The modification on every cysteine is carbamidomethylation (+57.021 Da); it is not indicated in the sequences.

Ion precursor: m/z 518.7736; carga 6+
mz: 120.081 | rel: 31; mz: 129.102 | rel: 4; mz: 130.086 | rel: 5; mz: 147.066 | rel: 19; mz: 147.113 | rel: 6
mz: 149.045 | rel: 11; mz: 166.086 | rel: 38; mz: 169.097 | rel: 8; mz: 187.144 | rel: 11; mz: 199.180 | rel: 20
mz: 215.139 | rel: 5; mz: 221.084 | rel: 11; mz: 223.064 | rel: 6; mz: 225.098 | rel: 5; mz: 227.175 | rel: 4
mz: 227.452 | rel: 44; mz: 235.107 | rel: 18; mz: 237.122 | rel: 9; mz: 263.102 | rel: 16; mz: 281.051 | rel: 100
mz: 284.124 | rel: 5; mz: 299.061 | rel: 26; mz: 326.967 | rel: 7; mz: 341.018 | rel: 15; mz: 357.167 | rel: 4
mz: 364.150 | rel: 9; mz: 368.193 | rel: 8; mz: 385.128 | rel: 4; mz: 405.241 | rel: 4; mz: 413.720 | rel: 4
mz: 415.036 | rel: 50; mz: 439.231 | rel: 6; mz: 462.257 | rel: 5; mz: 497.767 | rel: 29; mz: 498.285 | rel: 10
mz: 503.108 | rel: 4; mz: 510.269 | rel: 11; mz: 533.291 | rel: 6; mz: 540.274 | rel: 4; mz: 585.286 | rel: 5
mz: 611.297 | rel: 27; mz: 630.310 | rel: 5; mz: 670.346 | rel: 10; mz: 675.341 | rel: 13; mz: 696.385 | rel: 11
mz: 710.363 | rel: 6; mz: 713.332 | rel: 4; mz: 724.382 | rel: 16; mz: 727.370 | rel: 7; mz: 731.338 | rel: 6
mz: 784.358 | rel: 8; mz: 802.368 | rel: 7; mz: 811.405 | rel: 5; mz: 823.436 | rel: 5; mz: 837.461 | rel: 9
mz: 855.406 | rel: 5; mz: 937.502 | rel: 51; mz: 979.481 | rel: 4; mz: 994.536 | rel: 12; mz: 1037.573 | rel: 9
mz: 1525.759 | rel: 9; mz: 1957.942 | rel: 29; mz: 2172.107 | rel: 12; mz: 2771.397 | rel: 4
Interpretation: none found
Observed mass: 3106.598 Da

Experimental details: Sample species: Mus musculus. Sample conditions: strain: C57BL/6; material: bone marrow; method: proteomics LC-MS/MS, Orbitrap Exploris 240. The proteins were cleaved with trypsin.